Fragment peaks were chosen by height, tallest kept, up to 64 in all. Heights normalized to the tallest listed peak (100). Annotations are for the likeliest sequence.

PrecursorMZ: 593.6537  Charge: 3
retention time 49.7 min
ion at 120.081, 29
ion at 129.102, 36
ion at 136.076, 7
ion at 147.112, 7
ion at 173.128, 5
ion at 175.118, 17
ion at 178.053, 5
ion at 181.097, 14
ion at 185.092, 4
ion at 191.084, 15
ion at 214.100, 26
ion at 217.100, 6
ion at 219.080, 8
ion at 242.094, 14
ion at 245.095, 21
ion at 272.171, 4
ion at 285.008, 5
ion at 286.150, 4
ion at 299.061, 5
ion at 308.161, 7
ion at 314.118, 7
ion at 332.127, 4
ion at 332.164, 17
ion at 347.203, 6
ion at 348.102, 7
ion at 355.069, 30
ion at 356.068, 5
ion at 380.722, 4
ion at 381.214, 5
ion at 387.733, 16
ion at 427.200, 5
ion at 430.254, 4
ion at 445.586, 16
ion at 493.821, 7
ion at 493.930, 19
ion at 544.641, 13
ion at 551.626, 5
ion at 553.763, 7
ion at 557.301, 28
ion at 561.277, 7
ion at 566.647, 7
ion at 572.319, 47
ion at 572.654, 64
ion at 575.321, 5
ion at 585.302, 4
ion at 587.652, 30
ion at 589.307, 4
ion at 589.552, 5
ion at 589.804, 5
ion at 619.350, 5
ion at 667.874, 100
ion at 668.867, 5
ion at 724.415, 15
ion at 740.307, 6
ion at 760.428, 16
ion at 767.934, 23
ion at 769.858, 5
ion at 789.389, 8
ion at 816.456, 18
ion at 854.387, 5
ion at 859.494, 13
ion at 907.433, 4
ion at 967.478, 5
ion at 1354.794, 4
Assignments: 667.87 is y12++, 572.65 is prec-CH4SO+++ M+1, 572.32 is prec-CH4SO+++, 587.65 is prec-H2O+++, 767.93 is y14++, 245.10 is b2, 816.46 is y15++, 175.12 is y1, 760.43 is y7, 724.42 is y13++, 181.10 is b2-CH4SO, 544.64 is y15+++, 859.49 is y8, 314.12 is b3-H2O, 136.08 is immonium Y, 217.10 is a2, 347.20 is y3, 427.20 is b4-H2O, 381.21 is b4-CH4SO, 619.35 is y11++, 575.32 is PSYKV internal, 332.13 is b3, 380.72 is y7++, 430.25 is y8++
Peptide call: M[Oxidation]PSLPSYKVGDKIATR
Probability correct: 99%
Molecular formula: C78H131N21O24S
Theoretical neutral mass: 1777.9397 Da
Cleavages seen: 9 of 15
Source protein: Transketolase (TKT, P29401)
Residues: 303-318
Neutral mass: 1777.939 Da

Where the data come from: Taxonomy: Homo sapiens. Experimental condition: clinical group: acute myeloid leukemia; method: Q Exactive LC-MS/MS. The protease used was trypsin. Frag. method: HCD.